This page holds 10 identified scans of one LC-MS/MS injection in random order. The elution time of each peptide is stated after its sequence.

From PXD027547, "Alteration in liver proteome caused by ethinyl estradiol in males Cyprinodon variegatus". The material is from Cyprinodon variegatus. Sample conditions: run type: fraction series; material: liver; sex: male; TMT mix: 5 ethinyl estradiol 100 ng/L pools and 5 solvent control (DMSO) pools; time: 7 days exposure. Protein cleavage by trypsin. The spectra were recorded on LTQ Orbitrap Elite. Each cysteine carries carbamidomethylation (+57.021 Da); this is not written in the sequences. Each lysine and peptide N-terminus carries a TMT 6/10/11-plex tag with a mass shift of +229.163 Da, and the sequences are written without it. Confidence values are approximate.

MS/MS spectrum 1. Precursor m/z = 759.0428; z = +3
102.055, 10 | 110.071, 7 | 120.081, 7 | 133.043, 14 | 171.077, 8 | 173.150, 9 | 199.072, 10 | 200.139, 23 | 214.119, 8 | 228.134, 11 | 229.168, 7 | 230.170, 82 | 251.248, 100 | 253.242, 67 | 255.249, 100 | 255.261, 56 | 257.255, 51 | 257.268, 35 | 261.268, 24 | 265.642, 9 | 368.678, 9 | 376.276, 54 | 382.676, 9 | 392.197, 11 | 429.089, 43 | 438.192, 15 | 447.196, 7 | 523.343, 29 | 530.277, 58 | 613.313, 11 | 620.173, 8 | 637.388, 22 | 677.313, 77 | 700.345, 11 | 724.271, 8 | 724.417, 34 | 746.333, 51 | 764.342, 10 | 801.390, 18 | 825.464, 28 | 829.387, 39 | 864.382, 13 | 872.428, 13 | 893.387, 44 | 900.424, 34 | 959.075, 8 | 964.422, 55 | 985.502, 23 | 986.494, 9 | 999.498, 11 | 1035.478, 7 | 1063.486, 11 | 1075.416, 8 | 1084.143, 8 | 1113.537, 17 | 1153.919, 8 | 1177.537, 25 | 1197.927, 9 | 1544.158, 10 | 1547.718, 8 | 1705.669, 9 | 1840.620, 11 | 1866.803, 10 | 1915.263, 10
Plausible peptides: {"GQDM[Oxidation]SEAVNICTSNFK": "confident"}
Fragment assignments: 102.055 = E immonium, 120.081 = F immonium, 133.043 = C(cam) immonium, 230.170 = whole tag, 376.276 = y1, 523.343 = y2, 530.277 = b3, 613.313 = b4-CH4SO, 637.388 = y3, 677.313 = b4, 700.345 = b5-CH4SO, 724.417 = y4, 746.333 = b5-H2O, 764.342 = b5, 825.464 = y5, 829.387 = b6-CH4SO, 893.387 = b6, 900.424 = b7-CH4SO, 964.422 = b7, 985.502 = y6, 999.498 = b8-CH4SO, 1063.486 = b8, 1113.537 = b9-CH4SO, 1177.537 = b9
RT (min): 103.8

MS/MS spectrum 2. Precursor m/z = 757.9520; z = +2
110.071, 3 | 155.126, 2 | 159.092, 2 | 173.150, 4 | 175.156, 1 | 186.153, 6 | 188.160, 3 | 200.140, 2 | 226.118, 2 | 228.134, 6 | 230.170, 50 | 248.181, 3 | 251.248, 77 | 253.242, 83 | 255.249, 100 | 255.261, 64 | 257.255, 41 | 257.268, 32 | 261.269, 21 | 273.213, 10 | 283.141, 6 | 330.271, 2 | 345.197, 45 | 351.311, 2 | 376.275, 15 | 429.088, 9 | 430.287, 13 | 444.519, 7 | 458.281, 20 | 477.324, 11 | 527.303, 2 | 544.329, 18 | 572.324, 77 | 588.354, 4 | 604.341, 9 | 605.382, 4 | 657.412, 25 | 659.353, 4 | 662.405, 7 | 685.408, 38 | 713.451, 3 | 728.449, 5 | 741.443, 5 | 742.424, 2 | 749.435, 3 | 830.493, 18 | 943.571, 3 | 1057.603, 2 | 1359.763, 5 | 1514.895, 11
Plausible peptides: {"DLNLAPGQTK": "confident"}
Fragment assignments: 226.118 = int APG, 230.170 = whole tag, 283.141 = int PGQ, 345.197 = b1, 376.275 = y1, 430.287 = a2, 458.281 = b2, 477.324 = y2, 544.329 = a3, 572.324 = b3, 588.354 = y3-NH3, 605.382 = y3, 657.412 = a4, 662.405 = y4, 685.408 = b4, 741.443 = y5-H2O, 742.424 = y5-NH3, 749.435 = precursor-NH3++, 830.493 = y6, 943.571 = y7, 1514.895 = precursor
RT (min): 93.2

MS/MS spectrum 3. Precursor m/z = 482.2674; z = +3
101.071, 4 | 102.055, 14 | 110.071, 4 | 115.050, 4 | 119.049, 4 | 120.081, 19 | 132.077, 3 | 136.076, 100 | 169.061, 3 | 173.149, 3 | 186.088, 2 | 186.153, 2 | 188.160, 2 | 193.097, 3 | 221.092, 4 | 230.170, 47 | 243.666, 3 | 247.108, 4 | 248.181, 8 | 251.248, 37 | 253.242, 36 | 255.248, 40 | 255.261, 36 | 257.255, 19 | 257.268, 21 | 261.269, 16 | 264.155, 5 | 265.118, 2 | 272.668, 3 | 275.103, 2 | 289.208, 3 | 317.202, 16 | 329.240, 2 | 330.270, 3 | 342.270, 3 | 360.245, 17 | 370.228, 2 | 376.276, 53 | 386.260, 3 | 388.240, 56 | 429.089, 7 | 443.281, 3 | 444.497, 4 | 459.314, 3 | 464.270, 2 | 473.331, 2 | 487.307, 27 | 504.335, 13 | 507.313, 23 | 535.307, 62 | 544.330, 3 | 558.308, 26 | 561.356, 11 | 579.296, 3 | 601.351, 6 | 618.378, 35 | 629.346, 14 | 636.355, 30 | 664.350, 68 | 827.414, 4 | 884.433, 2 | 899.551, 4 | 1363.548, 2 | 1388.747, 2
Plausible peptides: {"SAFEYGGQK": "confident"}
Fragment assignments: 101.071 = Q immonium, 102.055 = E immonium, 115.050 = int GG, 120.081 = F immonium, 136.076 = Y immonium, 186.088 = int GQ, 193.097 = int YG-CO, 221.092 = int YG, 230.170 = whole tag, 272.668 = y3-NH3++, 289.208 = a1, 317.202 = b1, 360.245 = a2, 370.228 = b2-H2O, 376.276 = y1, 388.240 = b2, 487.307 = y2-NH3, 504.335 = y2, 507.313 = a3, 535.307 = b3, 544.330 = y3-NH3, 561.356 = y3, 601.351 = y4-NH3, 618.378 = y4, 636.355 = a4, 664.350 = b4, 827.414 = b5, 884.433 = b6
RT (min): 83.3

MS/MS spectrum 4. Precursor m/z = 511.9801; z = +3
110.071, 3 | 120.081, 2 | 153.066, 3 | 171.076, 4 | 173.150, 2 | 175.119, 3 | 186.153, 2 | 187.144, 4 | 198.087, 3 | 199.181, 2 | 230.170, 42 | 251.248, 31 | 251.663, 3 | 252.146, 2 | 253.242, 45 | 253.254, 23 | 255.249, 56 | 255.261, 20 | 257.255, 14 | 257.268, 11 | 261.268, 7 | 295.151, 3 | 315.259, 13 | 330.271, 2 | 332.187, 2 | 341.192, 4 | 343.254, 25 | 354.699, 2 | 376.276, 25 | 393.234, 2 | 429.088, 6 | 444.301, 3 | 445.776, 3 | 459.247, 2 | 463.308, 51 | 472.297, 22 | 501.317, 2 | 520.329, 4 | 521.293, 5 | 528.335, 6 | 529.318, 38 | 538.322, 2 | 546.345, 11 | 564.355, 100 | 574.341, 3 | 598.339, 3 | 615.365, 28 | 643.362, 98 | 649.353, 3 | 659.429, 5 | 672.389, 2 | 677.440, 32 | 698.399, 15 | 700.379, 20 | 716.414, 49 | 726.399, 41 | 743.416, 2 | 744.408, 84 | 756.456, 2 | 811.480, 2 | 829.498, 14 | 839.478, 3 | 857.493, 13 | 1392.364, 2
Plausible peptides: {"IEGNTLITSK": "confident"}
Fragment assignments: 230.170 = whole tag, 315.259 = a1, 343.254 = b1, 376.276 = y1, 444.301 = a2, 463.308 = y2, 472.297 = b2, 529.318 = b3, 546.345 = y3-H2O, 564.355 = y3, 615.365 = a4, 643.362 = b4, 659.429 = y4-H2O, 677.440 = y4, 716.414 = a5, 726.399 = b5-H2O, 744.408 = b5, 829.498 = a6, 839.478 = b6-H2O, 857.493 = b6
RT (min): 103.1

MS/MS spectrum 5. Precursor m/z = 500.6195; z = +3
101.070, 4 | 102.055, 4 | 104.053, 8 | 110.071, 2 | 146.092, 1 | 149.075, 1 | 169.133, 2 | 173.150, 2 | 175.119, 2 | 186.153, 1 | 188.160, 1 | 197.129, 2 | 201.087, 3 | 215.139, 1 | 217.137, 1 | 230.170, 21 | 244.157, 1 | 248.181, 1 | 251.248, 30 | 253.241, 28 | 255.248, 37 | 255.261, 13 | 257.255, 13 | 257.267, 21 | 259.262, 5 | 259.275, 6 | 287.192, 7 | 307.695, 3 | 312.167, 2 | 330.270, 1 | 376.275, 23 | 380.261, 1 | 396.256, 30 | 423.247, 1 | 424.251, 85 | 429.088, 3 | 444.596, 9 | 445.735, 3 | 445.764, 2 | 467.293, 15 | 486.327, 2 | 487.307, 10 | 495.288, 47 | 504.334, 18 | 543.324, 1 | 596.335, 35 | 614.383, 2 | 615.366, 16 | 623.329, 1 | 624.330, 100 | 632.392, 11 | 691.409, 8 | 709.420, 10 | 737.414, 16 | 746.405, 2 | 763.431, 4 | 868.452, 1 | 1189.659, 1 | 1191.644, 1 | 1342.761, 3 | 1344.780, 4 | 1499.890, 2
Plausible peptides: {"GHAELMQQK": "confident"}
Fragment assignments: 101.070 = Q immonium, 102.055 = E immonium, 104.053 = M immonium, 110.071 = H immonium, 201.087 = int AE, 230.170 = whole tag, 244.157 = y2-NH3++, 287.192 = b1, 376.275 = y1, 396.256 = a2, 424.251 = b2, 467.293 = a3, 486.327 = y2-H2O, 487.307 = y2-NH3, 495.288 = b3, 504.334 = y2, 596.335 = a4, 614.383 = y3-H2O, 615.366 = y3-NH3, 624.330 = b4, 632.392 = y3, 709.420 = a5, 737.414 = b5, 746.405 = y4-NH3, 763.431 = y4, 868.452 = b6
RT (min): 53.7

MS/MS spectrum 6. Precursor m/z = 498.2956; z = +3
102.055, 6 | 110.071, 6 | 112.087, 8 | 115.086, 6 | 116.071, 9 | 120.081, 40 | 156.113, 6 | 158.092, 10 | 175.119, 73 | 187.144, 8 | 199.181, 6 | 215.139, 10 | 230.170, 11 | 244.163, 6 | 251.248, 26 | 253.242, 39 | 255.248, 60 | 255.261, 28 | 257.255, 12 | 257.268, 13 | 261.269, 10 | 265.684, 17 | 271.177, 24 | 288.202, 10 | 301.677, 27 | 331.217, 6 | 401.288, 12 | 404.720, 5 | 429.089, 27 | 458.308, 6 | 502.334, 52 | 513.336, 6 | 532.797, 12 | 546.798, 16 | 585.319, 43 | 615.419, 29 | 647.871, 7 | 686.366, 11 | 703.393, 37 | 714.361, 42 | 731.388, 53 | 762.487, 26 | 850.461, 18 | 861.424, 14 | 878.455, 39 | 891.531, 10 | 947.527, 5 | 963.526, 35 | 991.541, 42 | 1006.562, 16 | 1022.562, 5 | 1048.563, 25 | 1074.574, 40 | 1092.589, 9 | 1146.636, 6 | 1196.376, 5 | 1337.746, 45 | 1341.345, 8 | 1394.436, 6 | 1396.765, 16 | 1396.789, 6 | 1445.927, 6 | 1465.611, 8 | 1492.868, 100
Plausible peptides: {"TRDEFLTLIR": "confident"}
Fragment assignments: 102.055 = E immonium, 112.087 = R-NH3 immonium, 120.081 = F immonium, 158.092 = y1-NH3, 175.119 = y1, 187.144 = int LT-CO, 215.139 = int LT, 230.170 = whole tag, 244.163 = b2++, 271.177 = y2-NH3, 288.202 = y2, 301.677 = b3++, 331.217 = b1, 401.288 = y3, 502.334 = y4, 546.798 = b7++, 585.319 = b3-NH3, 615.419 = y5, 703.393 = a4, 714.361 = b4-NH3, 731.388 = b4, 762.487 = y6, 850.461 = a5, 861.424 = b5-NH3, 878.455 = b5, 891.531 = y7, 991.541 = b6, 1006.562 = y8, 1074.574 = b7-H2O, 1092.589 = b7, 1492.868 = precursor
RT (min): 110.9

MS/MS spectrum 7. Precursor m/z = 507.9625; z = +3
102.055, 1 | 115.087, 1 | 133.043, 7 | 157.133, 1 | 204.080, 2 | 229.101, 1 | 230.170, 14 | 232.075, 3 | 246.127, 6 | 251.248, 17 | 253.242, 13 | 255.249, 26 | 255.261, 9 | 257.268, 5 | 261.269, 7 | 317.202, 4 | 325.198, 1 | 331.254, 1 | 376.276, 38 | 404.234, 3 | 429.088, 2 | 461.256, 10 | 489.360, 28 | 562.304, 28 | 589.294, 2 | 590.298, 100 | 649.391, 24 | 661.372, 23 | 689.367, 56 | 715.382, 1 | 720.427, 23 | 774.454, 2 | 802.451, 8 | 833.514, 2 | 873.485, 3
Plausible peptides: {"SSGEVIACLK": "confident"}
Fragment assignments: 102.055 = E immonium, 133.043 = C(cam) immonium, 204.080 = int AC-CO, 230.170 = whole tag, 232.075 = int AC, 317.202 = b1, 325.198 = y3++, 376.276 = y1, 404.234 = b2, 461.256 = b3, 489.360 = y2, 562.304 = a4, 590.298 = b4, 649.391 = y3, 661.372 = a5, 689.367 = b5, 720.427 = y4, 774.454 = a6, 802.451 = b6, 833.514 = y5, 873.485 = b7
RT (min): 100.6

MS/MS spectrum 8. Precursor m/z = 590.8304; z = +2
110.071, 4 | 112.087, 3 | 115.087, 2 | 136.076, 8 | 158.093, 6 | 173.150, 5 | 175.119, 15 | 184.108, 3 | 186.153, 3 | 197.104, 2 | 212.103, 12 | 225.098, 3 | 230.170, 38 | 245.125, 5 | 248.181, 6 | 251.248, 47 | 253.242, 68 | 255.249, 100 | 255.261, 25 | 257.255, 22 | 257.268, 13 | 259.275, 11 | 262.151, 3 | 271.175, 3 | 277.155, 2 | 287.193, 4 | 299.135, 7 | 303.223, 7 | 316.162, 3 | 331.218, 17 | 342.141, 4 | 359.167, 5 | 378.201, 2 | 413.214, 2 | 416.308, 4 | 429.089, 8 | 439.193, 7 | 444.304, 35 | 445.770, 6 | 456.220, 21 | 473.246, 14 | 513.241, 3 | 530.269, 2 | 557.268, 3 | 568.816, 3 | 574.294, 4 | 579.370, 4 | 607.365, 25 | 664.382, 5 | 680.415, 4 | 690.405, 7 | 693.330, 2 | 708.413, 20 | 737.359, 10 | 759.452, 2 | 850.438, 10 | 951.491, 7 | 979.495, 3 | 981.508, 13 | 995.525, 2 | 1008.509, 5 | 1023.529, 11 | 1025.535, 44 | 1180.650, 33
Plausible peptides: {"TLYTPNSR": "confident"}
Fragment assignments: 112.087 = R-NH3 immonium, 136.076 = Y immonium, 158.093 = y1-NH3, 175.119 = y1, 230.170 = whole tag, 245.125 = y2-NH3, 262.151 = y2, 299.135 = int PNS, 303.223 = a1, 331.218 = b1, 359.167 = y3-NH3, 378.201 = int LYT, 416.308 = a2, 444.304 = b2, 456.220 = y4-NH3, 473.246 = y4, 557.268 = y5-NH3, 574.294 = y5, 579.370 = a3, 607.365 = b3, 680.415 = a4, 690.405 = b4-H2O, 708.413 = b4, 737.359 = y6, 850.438 = y7, 1180.650 = precursor
RT (min): 65.3

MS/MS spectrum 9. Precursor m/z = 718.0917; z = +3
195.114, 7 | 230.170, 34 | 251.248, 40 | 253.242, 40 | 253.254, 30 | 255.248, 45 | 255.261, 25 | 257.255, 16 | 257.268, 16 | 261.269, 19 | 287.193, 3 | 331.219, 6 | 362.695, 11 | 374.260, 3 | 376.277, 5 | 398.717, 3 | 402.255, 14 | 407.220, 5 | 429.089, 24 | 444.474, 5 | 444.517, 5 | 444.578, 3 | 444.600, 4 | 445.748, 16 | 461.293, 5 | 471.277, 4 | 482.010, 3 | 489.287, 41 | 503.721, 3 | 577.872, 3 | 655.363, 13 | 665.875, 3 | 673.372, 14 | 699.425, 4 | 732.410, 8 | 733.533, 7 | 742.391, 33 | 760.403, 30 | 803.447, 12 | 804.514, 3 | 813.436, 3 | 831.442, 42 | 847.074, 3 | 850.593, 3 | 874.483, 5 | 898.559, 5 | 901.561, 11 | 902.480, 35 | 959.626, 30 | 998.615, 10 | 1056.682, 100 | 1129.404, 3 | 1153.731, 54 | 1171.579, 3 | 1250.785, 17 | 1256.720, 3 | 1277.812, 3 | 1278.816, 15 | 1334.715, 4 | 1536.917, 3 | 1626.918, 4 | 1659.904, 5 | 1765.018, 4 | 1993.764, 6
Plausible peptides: {"TASPSSAAPPPPEKK": "confident"}
Fragment assignments: 195.114 = int PP, 230.170 = whole tag, 331.219 = b1, 374.260 = a2, 376.277 = y1, 402.255 = b2, 461.293 = a3, 471.277 = b3-H2O, 489.287 = b3, 655.363 = b5-H2O, 673.372 = b5, 732.410 = a6, 733.533 = y2, 742.391 = b6-H2O, 760.403 = b6, 803.447 = a7, 813.436 = b7-H2O, 831.442 = b7, 874.483 = a8, 902.480 = b8, 959.626 = y4, 1056.682 = y5, 1153.731 = y6, 1250.785 = y7
RT (min): 63.6

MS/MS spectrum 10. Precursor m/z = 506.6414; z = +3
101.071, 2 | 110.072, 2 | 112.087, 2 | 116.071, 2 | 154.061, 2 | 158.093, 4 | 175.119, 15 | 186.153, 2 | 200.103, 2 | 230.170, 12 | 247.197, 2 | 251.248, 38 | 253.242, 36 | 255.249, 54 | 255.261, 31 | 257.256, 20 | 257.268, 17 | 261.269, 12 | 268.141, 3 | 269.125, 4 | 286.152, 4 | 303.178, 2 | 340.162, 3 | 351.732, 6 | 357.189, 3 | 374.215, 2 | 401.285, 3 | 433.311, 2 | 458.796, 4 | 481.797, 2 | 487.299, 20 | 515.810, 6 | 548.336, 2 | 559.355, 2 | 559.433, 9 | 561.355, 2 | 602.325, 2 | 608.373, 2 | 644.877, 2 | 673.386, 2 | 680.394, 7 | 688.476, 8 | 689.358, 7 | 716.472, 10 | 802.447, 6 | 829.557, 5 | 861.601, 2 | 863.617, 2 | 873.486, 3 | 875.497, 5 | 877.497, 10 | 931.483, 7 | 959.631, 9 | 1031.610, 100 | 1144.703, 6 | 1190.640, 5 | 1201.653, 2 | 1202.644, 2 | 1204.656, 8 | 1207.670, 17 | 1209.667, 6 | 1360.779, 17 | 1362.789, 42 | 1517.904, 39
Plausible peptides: {"KELSDIAQR": "confident"}
Fragment assignments: 101.071 = Q immonium, 112.087 = R-NH3 immonium, 158.093 = y1-NH3, 175.119 = y1, 230.170 = whole tag, 286.152 = y2-NH3, 303.178 = y2, 357.189 = y3-NH3, 374.215 = y3, 458.796 = b4++, 487.299 = y4, 559.433 = a1, 602.325 = y5, 608.373 = b7++, 688.476 = a2, 689.358 = y6, 716.472 = b2, 802.447 = y7, 829.557 = b3, 931.483 = y8, 1031.610 = b5, 1144.703 = b6, 1517.904 = precursor
RT (min): 71.8